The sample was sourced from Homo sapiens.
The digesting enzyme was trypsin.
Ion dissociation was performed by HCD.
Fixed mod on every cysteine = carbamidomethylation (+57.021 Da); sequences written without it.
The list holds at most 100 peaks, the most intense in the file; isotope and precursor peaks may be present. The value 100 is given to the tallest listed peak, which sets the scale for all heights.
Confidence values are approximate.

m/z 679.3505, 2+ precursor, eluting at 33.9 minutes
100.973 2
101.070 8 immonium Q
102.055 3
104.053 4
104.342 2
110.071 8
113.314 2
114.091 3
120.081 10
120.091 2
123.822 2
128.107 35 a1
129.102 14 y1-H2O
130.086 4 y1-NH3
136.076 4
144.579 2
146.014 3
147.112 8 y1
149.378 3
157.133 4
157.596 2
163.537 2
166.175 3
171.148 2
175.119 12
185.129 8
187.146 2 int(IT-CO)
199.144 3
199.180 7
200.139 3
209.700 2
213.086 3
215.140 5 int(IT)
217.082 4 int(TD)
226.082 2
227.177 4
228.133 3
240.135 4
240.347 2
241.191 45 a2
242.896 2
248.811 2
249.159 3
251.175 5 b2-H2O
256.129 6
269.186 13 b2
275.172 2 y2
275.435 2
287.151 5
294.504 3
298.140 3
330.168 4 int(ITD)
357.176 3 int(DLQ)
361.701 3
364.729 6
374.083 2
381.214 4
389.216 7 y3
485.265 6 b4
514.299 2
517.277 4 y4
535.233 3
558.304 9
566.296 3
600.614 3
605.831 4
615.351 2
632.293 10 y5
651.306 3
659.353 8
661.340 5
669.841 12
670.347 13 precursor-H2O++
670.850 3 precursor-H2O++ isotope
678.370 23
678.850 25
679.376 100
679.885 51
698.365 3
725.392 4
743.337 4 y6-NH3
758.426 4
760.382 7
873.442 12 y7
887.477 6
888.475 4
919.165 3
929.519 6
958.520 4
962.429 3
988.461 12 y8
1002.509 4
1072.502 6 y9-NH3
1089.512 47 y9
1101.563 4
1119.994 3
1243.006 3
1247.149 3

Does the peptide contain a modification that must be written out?
Yes. What should be reported: acetylation on the N-terminus.

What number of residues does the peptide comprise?
11 residues long.

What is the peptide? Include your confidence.
(+42.01)-LITDLQDQNQK, probability 99%

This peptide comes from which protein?
Kinesin-1 heavy chain (KIF5B, P33176), residues 729 to 739.

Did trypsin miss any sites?
There are none.

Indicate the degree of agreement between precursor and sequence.
Calculated m/z 679.3515 implies an error of -1.5 ppm.